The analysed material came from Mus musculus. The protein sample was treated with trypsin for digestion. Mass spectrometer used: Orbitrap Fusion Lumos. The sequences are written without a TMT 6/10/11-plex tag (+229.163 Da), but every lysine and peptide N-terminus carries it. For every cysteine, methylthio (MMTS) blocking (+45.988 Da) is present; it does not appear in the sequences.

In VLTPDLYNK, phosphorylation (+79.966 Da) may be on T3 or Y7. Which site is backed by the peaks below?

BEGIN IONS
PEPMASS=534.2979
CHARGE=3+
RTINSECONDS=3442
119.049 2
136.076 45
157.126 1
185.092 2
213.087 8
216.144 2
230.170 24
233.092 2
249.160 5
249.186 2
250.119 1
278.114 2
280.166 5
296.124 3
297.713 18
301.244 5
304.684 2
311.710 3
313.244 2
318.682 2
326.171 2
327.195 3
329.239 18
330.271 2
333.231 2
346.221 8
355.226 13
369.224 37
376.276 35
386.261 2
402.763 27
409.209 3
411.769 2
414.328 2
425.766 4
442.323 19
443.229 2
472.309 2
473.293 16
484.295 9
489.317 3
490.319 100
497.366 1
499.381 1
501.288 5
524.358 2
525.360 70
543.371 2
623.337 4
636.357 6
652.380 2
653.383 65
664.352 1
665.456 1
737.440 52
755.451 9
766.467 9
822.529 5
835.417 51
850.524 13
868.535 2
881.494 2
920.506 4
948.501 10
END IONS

For y3 at 653.383, b5 at 835.417 and b6 at 948.501, T3 gives a match and placement on Y7 gives none. The site is T3: VLT[Phospho]PDLYNK.

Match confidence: secure, 99%
Assigned peaks:
136.08,imm Y
185.09,int PD-CO
213.09,int PD
230.17,intact tag
250.12,int YN-CO
278.11,int YN
301.24,a1
318.68,y3-NH3(2+)
326.17,int PDL
327.20,y3(2+)
329.24,b1
376.28,y1
414.33,a2
442.32,b2
472.31,y2-H2O
473.29,y2-NH3
490.32,y2
525.36,b3-H3PO4
623.34,b3
636.36,y3-NH3
653.38,y3
737.44,b5-H3PO4
766.47,y4
835.42,b5
850.52,b6-H3PO4
881.49,y5
920.51,a6
948.50,b6